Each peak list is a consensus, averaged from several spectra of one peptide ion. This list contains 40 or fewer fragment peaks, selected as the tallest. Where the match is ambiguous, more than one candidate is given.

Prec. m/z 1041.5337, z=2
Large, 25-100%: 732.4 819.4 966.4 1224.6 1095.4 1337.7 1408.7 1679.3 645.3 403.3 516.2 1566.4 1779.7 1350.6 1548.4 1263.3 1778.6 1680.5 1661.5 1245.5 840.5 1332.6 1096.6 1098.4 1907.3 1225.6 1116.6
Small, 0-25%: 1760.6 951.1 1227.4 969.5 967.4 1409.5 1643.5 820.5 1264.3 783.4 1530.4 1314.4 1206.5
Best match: STLTASLALEEFSSEIVER
Reliability: near certain
Alternatives: -
Modified residues: none
Molecular formula: C90H148N22O34
Theoretical neutral mass: 2081.0528 Da
Backbone bonds with an ion: 9 of 18
Species: Schizosaccharomyces pombe
Residues whose order the peaks leave open: S1-L7, I16-R19
Assignments: y6 = 732.4, y7 = 819.4, y8 = 966.4, y10 = 1224.6, y9 = 1095.4, y11 = 1337.7, y12 = 1408.7, y5 = 645.3, y3 or b4 = 403.3, y4 = 516.2, b13 = 1350.6, b12-H2O = 1245.5, b9-H2O or y15^2 = 840.5, b13-H2O = 1332.6, y9 isotope = 1096.6, b11-H2O = 1098.4, y10 isotope = 1225.6, b11 = 1116.6, b10-H2O = 969.5, y8 isotope = 967.4, y12 isotope = 1409.5, y7 isotope = 820.5, y10-H2O = 1206.5

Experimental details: The specimen is from Schizosaccharomyces pombe. For these spectra the fragmentation method was CID. Expect fragment mass errors of up to 0.5 m/z.